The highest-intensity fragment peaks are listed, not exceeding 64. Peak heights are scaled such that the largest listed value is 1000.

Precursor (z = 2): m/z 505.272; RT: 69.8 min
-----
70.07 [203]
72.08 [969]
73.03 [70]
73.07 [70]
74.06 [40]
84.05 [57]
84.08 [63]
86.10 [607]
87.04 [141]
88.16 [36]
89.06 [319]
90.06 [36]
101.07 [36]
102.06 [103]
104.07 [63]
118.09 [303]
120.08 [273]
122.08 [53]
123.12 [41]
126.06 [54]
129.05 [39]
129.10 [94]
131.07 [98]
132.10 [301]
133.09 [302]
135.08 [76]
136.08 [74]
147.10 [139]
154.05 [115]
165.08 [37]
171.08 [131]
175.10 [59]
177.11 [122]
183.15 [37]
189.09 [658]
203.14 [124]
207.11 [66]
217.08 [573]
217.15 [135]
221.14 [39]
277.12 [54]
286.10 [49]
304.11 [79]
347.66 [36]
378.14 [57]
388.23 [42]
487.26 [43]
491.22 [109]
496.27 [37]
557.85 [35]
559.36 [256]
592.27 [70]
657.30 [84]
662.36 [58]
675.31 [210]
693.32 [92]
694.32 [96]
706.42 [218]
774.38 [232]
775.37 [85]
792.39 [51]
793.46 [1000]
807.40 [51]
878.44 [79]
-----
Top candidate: SESFSRIAL (prob. 99%)
Modifications: none
Backbone bonds with an ion: 6 of 8
Protein match: Cyclin-dependent kinase 14 (CDK14, O94921)
Taxon: Homo sapiens
Residues whose order the peaks leave open: S1-E2, S5-R6
Explained peaks:
84.05  imm E-H2O
86.10  imm L/I
102.06  imm E
120.08  imm F
132.10  y(1)
189.09  a(2)
203.14  y(2)
217.08  b(2)
286.10  b(3)-H2O
304.11  b(3)
347.66  b(6)++
388.23  y(7)-H2O++
496.27  prec-H2O++
559.36  y(5)
694.32  b(6)
706.42  y(6)
793.46  y(7)
807.40  b(7)
878.44  b(8)

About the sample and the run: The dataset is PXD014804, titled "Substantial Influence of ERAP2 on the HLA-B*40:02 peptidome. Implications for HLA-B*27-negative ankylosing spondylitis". The sample material stems from Homo sapiens. HLA class I peptides immunopurified from 1x10^9 cells with W6/32 antibody, eluted with 1% TFA, 5 kDa filtered; Reprosil C18-Aqua capillary column, 180 min 7-40% acetonitrile gradient, Q Exactive Plus data-dependent MS/MS. The peptides were analyzed without enzymatic digestion. Fragmented by HCD.